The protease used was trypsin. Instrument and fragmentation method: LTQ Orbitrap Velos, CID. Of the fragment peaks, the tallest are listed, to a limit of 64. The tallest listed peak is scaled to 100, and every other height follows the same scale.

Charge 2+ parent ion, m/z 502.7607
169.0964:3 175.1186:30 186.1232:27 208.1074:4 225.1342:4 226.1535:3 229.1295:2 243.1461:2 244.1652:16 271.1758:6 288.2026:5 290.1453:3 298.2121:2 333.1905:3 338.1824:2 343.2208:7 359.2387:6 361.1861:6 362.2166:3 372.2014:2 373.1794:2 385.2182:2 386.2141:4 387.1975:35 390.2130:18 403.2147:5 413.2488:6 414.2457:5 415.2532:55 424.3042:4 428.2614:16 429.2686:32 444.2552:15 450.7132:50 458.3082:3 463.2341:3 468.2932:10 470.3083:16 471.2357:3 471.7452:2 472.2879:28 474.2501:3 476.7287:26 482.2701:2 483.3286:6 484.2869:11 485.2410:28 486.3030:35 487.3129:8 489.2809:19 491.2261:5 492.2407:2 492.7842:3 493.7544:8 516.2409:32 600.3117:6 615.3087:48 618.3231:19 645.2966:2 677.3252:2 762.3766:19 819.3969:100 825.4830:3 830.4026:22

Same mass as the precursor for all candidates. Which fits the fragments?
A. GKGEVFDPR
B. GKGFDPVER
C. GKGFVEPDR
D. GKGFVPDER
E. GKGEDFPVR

Candidate C: GKGFVEPDR.

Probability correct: 0.99
Peak labels: 819.3969 -> y7 | 615.3087 -> y5 | 387.1975 -> y3 | 516.2409 -> y4 | 175.1186 -> y1 | 186.1232 -> b2 | 830.4026 -> b8 | 489.2809 -> b5 | 618.3231 -> b6 | 762.3766 -> y6 | 390.2130 -> b4 | 493.7544 -> precursor-H2O^2+ | 600.3117 -> b6-H2O | 225.1342 -> b3-H2O | 169.0964 -> b2-NH3 | 474.2501 -> y8^2+ | 362.2166 -> a4 | 290.1453 -> y2 | 333.1905 -> internal-KGF | 372.2014 -> b4-H2O | 373.1794 -> y6-NH3^2+ | 243.1461 -> b3